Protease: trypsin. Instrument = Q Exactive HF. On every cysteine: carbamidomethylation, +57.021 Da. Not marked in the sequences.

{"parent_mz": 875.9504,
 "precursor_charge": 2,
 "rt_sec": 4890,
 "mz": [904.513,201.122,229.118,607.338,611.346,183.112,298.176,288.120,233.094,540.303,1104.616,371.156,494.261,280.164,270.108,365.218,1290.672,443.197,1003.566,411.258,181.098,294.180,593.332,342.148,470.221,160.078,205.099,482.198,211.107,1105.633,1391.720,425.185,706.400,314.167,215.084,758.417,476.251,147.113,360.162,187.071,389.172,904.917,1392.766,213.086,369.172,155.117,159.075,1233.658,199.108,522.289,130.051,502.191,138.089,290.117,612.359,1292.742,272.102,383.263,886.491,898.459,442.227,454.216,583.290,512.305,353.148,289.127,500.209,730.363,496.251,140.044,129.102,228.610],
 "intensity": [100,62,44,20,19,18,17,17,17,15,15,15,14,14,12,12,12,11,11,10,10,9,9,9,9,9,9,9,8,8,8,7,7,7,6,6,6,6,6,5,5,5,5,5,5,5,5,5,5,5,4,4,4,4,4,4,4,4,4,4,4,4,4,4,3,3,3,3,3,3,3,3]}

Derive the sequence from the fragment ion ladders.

In neutral form, the 2+ precursor at m/z 875.9504 has a mass of 1749.886 Da.

y-ion series, C-terminus onward, starting at 19.018 (water plus a proton):
y1 147.113: +128.095 = K
y2 294.180: +147.067 = F
y3 365.218: +71.038 = A
y4 494.261: +129.043 = E
y5 607.338: +113.077 = L/I
y6 706.400: +99.062 = V
y8 904.513: +198.113 = perhaps P + T (order unknown)
y9 1003.566: +99.053 = V
y10 1104.616: +101.050 = T
y11 1233.658: +129.042 = E
y12 1290.672: +57.014 = G
y13 1391.720: +101.048 = T
From the end of the y ladder to the whole peptide (MH+): 359.17 = a gap that this step does not resolve

The b ladder begins at 1.007 (a proton) and is read from the N-terminus:
b2 229.118: +228.111 = perhaps D + L/I, or E + V, or M + P (order unknown)
b3 360.162: +131.044 = M

That gives [228.111]MTGETV[198.113]VLEAFK; these steps do not settle the rest. Read L as L or I.

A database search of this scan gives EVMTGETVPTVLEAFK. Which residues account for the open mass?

- EV: calculated 228.111, observed 228.111
- PT: calculated 198.100, observed 198.113
Whole peptide: calculated 1749.886 Da, measured 1749.886.

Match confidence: 99%
Peak identities: 129.102 -> y1-H2O, 147.113 -> y1, 159.075 -> TG internal, 181.098 -> PT-H2O internal, 187.071 -> GE internal, 199.108 -> PT internal, 201.122 -> a2, 205.099 -> MT-CO internal, 211.107 -> b2-H2O, 215.084 -> MT-H2O internal, 229.118 -> b2, 233.094 -> MT internal, 270.108 -> TGE-H2O internal, 280.164 -> TVP-H2O internal, 288.120 -> TGE internal, 290.117 -> MTG internal, 294.180 -> y2, 298.176 -> TVP internal, 314.167 -> LEA internal, 342.148 -> b3-H2O, 360.162 -> b3, 365.218 -> y3, 411.258 -> PTVL internal, 443.197 -> b4-H2O, 476.251 -> y4-H2O, 494.261 -> y4, 500.209 -> b5-H2O, 540.303 -> PTVLE internal, 607.338 -> y5, 706.400 -> y6, 886.491 -> y8-H2O, 904.513 -> y8, 1003.566 -> y9, 1104.616 -> y10, 1233.658 -> y11, 1290.672 -> y12, 1391.720 -> y13